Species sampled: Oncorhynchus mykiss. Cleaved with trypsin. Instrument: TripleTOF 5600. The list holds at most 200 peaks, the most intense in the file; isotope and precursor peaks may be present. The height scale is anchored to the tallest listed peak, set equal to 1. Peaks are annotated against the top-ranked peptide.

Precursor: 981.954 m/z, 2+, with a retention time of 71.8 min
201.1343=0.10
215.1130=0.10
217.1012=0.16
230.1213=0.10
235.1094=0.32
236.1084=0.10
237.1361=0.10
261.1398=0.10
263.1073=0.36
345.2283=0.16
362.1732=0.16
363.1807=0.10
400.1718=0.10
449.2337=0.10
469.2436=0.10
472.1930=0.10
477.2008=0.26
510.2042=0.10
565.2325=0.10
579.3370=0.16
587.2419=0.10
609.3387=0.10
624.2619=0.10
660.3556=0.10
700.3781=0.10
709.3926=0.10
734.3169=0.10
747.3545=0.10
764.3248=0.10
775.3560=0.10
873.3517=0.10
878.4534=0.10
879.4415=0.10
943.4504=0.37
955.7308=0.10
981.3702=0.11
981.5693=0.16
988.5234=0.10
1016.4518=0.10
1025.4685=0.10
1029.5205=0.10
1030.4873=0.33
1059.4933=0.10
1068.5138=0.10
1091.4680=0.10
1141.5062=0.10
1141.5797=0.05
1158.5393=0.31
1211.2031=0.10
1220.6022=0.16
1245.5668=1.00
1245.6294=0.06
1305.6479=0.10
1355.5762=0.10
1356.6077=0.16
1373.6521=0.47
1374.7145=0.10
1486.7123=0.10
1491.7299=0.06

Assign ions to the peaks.
345.2283 is y3, 579.3370 is y5, 943.4504 is y8, 1030.4873 is y9, 1158.5393 is y10, 1245.5668 is y11, 1373.6521 is y12, 1486.7123 is y13, 263.1073 is b2, 362.1732 is b3, 477.2008 is b4, 215.1130 is y2-NH3, 1141.5062 is y10-NH3, 1356.6077 is y12-NH3, 1059.4933 is b10-H2O, 235.1094 is a2

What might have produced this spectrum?
DFVDIQSQSGC(+57.02)FSFIGR (almost certain, 99%)

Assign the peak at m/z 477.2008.
At m/z 477.2008 the ion is b4, which denotes the first 4 residues (DFVD), charge 1+.